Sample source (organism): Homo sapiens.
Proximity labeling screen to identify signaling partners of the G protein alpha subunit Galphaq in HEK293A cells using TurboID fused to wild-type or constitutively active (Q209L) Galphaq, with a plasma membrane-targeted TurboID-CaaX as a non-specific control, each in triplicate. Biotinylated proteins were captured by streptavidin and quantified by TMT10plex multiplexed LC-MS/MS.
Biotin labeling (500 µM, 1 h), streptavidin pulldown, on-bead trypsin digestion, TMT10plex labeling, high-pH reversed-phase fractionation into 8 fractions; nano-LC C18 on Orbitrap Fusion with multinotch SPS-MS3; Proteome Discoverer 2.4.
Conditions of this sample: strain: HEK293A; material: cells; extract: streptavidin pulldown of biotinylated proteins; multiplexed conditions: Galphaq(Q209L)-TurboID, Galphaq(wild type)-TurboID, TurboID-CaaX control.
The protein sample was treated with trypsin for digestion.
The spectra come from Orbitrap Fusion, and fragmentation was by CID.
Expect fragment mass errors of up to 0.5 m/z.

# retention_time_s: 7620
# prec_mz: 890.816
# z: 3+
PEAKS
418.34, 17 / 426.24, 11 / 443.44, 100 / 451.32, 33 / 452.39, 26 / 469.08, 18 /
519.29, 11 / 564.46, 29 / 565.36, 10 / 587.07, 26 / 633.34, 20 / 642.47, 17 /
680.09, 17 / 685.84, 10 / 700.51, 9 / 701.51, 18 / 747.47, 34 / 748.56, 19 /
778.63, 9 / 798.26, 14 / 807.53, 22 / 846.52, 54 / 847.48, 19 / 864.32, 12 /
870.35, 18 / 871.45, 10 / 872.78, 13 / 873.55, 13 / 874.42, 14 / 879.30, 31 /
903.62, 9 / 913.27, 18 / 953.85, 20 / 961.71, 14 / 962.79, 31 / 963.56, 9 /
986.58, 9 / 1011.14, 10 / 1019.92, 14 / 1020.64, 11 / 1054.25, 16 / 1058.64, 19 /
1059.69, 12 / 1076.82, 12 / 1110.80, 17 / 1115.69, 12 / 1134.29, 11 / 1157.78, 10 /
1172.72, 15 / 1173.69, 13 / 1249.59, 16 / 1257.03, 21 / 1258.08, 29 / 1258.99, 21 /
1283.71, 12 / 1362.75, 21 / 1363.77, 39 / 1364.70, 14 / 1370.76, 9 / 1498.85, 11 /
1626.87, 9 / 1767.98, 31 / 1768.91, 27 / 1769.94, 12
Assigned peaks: 451.32 y1 +K(+304.21), 564.46 y2 +L, 701.51 y3 +H, 903.62 y4 +W(+15.99), 1115.69 y6 +PD, 1172.72 y7 +G, 587.07 y7++, 700.51 y9++ +VQ, 913.27 y13++, 962.79 y14++ +V, 1076.82 y16++ +ID, 1134.29 y17++ +D, 519.29 b2 +(+304.21)-VD, 747.47 b4 +ID, 846.52 b5 +V, 1058.64 b7 +PD, 1157.78 b8 +V, 1370.76 b10 +NV, 685.84 b10++, 1498.85 b11 +Q, 778.63 b12++ +G, 1767.98 b14 +PD, 1054.25 b16++ +W(+15.99)H, 1110.80 b17++ +L, 1283.71 y8-NH3, 1011.14 y15-H2O++, 565.36 y2 13C, 748.56 b4 13C, 847.48 b5 13C, 1059.69 b7 13C, 1173.69 y7 13C, 1768.91 b14 13C
Proposed peptide: (+304.21)-VDIDVPDVNVQGPDW(+15.99)HLK(+304.21)
Posterior probability: 90%
PTMs: a TMTpro tag on the N-terminus, oxidation on W15 and a TMTpro tag on K18
Molecular formula: C108[13C]14H190N26[15N]4O36
Matched intensity: 48%
Backbone bonds with an ion: 14 of 17
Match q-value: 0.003
Species: Homo sapiens